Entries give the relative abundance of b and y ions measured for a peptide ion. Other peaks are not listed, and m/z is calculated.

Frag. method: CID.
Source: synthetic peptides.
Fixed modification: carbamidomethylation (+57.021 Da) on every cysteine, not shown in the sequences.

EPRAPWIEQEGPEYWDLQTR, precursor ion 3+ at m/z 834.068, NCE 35
259.158 1 y_4++
276.150 9 b_5++
276.167 9 y_2
369.190 11 b_6++
383.204 2 b_3
404.225 19 y_3
409.711 3 y_6++
454.241 4 b_4
490.253 3 b_8++
491.243 3 y_7++
517.309 26 y_4
551.294 2 b_5
554.283 6 b_9++
604.291 67 y_9++
618.804 27 b_10++
632.336 100 y_5
632.801 100 y_10++
647.315 26 b_11++
695.841 4 b_12++
697.323 21 y_11++
737.373 10 b_6
760.362 20 b_13++
761.352 33 y_12++
818.416 75 y_6
825.873 5 y_13++
841.894 27 b_14++
850.457 26 b_7
882.415 12 y_14++
934.934 49 b_15++
975.455 3 y_15++
979.500 18 b_8
981.479 49 y_7
992.447 10 b_16++
1023.981 18 y_16++
1048.989 16 b_17++
1059.500 5 y_17++
1107.558 12 b_9
1110.521 7 y_8
1113.019 27 b_18++
1137.551 5 y_18++
1163.542 11 b_19++
1186.077 1 y_19++
1207.574 56 y_9
1236.601 23 b_10
1264.596 59 y_10
1293.622 25 b_11
1390.675 1 b_12
1393.638 13 y_11
1519.718 1 b_13
1521.697 3 y_12
1650.740 1 y_13
1682.781 1 b_14
1763.823 1 y_14

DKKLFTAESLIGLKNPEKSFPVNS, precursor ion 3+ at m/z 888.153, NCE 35
319.161 1 y_3
367.216 1 b_6++
372.224 4 b_3
416.214 22 y_4
454.230 1 y_8++
467.256 6 b_8++
485.308 11 b_4
559.777 3 y_10++
563.282 7 y_5
567.314 3 b_10++
623.825 6 y_11++
623.856 6 b_11++
632.377 9 b_5
650.314 4 y_6
652.366 4 b_12++
680.367 2 y_12++
708.878 12 y_13++
708.909 12 b_13++
733.424 9 b_6
765.420 14 y_14++
772.956 19 b_14++
778.409 9 y_7
804.461 8 b_7
821.962 36 y_15++
829.977 34 b_15++
865.478 14 y_16++
878.504 4 b_16++
907.452 3 y_8
929.999 7 y_17++
933.504 6 b_8
943.025 12 b_17++
965.518 11 y_18++
1004.505 31 y_9
1007.073 21 b_18++
1016.042 34 y_19++
1020.536 3 b_9
1050.589 6 b_19++
1089.576 70 y_20++
1118.548 28 y_10
1124.123 100 b_20++
1133.620 6 b_10
1146.118 77 y_21++
1172.649 3 b_21++
1210.165 53 y_22++
1222.183 30 b_22++
1246.643 16 y_11
1246.704 16 b_11
1303.726 5 b_12
1359.727 3 y_12
1416.748 13 y_13
1416.810 13 b_13
1529.832 2 y_14
1544.905 2 b_14
1642.916 1 y_15
1658.948 1 b_15
1729.948 1 y_16
1858.991 1 y_17
1885.043 1 b_17

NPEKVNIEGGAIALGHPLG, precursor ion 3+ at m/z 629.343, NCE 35
189.123 1 y_2
212.103 1 b_2
212.121 1 y_4++
235.124 2 b_4++
286.176 21 y_3
297.174 1 y_6++
332.692 2 y_7++
341.146 2 b_3
389.235 7 y_8++
398.222 2 b_7++
423.235 9 y_4
424.753 4 y_9++
453.264 2 y_10++
462.743 5 b_8++
469.241 3 b_4
480.257 74 y_5
491.254 4 b_9++
519.764 8 b_10++
546.296 17 y_12++
555.283 37 b_11++
568.309 7 b_5
593.341 52 y_6
611.825 78 b_12++
647.344 56 b_13++
664.378 65 y_7
682.352 5 b_6
703.886 100 b_14++
709.394 6 y_15++
732.396 22 b_15++
773.441 3 y_16++
777.462 20 y_8
795.436 9 b_7
800.926 92 b_16++
837.962 6 y_17++
848.499 11 y_9
849.452 7 b_17++
886.489 2 y_18++
905.520 5 y_10
905.994 5 b_18++
924.479 6 b_8
962.542 6 y_11
981.500 3 b_9
1038.521 2 b_10
1091.584 1 y_12
1109.559 11 b_11
1204.668 1 y_13
1222.643 1 b_12
1293.680 1 b_13
1417.780 1 y_15

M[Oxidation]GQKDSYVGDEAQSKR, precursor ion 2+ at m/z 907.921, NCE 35
303.214 2 y_2
333.123 7 b_3
390.246 7 y_3
461.218 3 b_4
463.208 1 b_8++
495.254 3 y_9++
518.305 6 y_4
549.232 1 b_10++
576.245 23 b_5
589.342 24 y_5
613.753 1 b_11++
620.302 3 y_11++
649.272 1 b_12++
663.277 4 b_6
677.815 2 y_12++
713.301 1 b_13++
718.384 100 y_6
741.863 20 y_13++
805.892 7 y_14++
826.340 11 b_7
833.411 15 y_7
834.403 9 y_15++
890.433 92 y_8
925.408 10 b_8
982.430 2 b_9
989.501 51 y_9
1097.457 44 b_10
1152.564 26 y_10
1226.499 7 b_11
1239.596 95 y_11
1297.536 3 b_12
1354.623 52 y_12
1425.595 4 b_13
1482.718 12 y_13
1512.627 2 b_14
1610.777 1 y_14
1640.722 16 b_15
1667.798 1 y_15

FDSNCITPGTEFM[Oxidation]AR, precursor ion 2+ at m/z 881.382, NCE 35
246.156 1 y_2
263.103 1 b_2
350.135 1 b_3
393.191 1 y_3
414.189 1 y_7++
462.716 1 y_8++
464.178 1 b_4
513.240 1 y_9++
540.260 4 y_4
569.782 1 y_10++
624.208 2 b_5
649.797 1 y_11++
669.302 4 y_5
706.818 1 y_12++
737.292 7 b_6
750.334 2 y_13++
770.350 1 y_6
807.848 1 y_14++
827.372 5 y_7
838.340 16 b_7
924.424 100 y_8
935.393 1 b_8
992.414 1 b_9
1025.472 47 y_9
1093.462 2 b_10
1138.556 9 y_10
1222.505 2 b_11
1298.587 3 y_11
1369.573 1 b_12
1412.630 1 y_12
1499.662 1 y_13
1516.608 1 b_13
1587.645 1 b_14
1614.689 1 y_14

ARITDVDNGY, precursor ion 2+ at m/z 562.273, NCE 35
182.081 19 y_1
228.146 6 b_2
239.103 23 y_2
279.156 1 b_5++
328.690 1 b_6++
341.230 7 b_3
353.146 14 y_3
386.203 2 b_7++
442.277 23 b_4
443.225 9 b_8++
468.173 31 y_4
471.736 50 b_9++
557.304 11 b_5
567.241 1 y_5
656.373 100 b_6
682.268 12 y_6
771.400 36 b_7
783.316 5 y_7
885.442 45 b_8
896.400 5 y_8
942.464 48 b_9

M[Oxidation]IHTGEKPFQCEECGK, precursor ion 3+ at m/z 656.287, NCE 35
199.596 1 b_3++
204.134 1 y_2
247.107 1 y_4++
250.120 1 b_4++
261.127 4 b_2
311.629 1 y_5++
343.152 1 b_6++
364.165 12 y_3
391.644 3 y_6++
398.186 12 b_3
407.200 2 b_7++
455.673 3 y_7++
455.726 3 b_8++
493.208 7 y_4
499.233 7 b_4
529.208 6 y_8++
529.260 6 b_9++
556.255 3 b_5
577.734 35 y_9++
593.290 4 b_10++
622.250 7 y_5
641.781 20 y_10++
673.305 2 b_11++
685.297 10 b_6
706.303 4 y_11++
734.813 49 y_12++
737.826 4 b_12++
782.281 21 y_6
785.337 100 y_13++
802.348 12 b_13++
813.392 11 b_7
853.867 98 y_14++
882.363 6 b_14++
910.339 20 y_7
910.409 20 y_15++
910.445 20 b_8
910.874 20 b_15++
1057.408 6 y_8
1057.514 6 b_9
1154.460 15 y_9
1185.572 1 b_10
1282.555 1 y_10
1345.603 1 b_11
1411.598 1 y_11
1468.620 1 y_12
1474.645 1 b_12
1569.667 1 y_13

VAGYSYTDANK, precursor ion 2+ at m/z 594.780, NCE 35
171.113 5 b_2
228.134 10 b_3
261.156 4 y_2
332.193 7 y_3
356.169 1 y_6++
391.198 19 b_4
399.685 1 y_7++
447.220 10 y_4
478.230 5 b_5
481.217 2 y_8++
509.727 10 y_9++
545.246 11 y_10++
548.267 21 y_5
641.293 6 b_6
711.331 34 y_6
742.341 2 b_7
798.363 100 y_7
857.368 5 b_8
928.405 3 b_9
961.426 12 y_8
1018.448 84 y_9
1042.448 3 b_10
1089.485 12 y_10

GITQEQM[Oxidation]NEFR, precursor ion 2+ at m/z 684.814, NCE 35
272.160 3 b_3
322.187 19 y_2
356.658 1 y_5++
400.219 2 b_4
451.230 8 y_3
485.208 1 y_7++
529.262 9 b_5
549.238 16 y_8++
565.273 16 y_4
599.761 100 y_9++
656.304 1 y_10++
657.320 6 b_6
712.308 17 y_5
804.356 7 b_7
840.367 32 y_6
918.399 3 b_8
969.409 29 y_7
1047.441 9 b_9
1097.468 7 y_8
1194.510 5 b_10
1198.516 4 y_9